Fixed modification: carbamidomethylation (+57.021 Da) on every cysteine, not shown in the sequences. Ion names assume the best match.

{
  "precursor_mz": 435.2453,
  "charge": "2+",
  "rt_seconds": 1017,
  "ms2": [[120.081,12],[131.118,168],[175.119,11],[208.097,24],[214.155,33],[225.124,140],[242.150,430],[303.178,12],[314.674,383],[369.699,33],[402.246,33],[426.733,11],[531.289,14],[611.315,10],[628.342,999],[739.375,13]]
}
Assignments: 175.119 is y1 | 303.178 is y2 | 402.246 is y3 | 531.289 is y4 | 628.342 is y5 | 314.674 is y5++ | 242.150 is b2 | 611.315 is y5-NH3 | 739.375 is y6-NH3 | 369.699 is y6-H2O++ | 225.124 is b2-NH3 | 214.155 is a2 | 426.733 is precursor-NH3++
Rank 1: LQPEVQR
Assignment confidence: secure
Modified residues: none
Elemental formula: C37H64N12O12
Calculated monoisotopic mass: 868.4767 Da
Observed mass: 868.476 Da
Residues whose order the peaks leave open: L1-Q2

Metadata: The sample: run type: standard. Spectra were acquired by HCD fragmentation. The peptides are synthetic standards.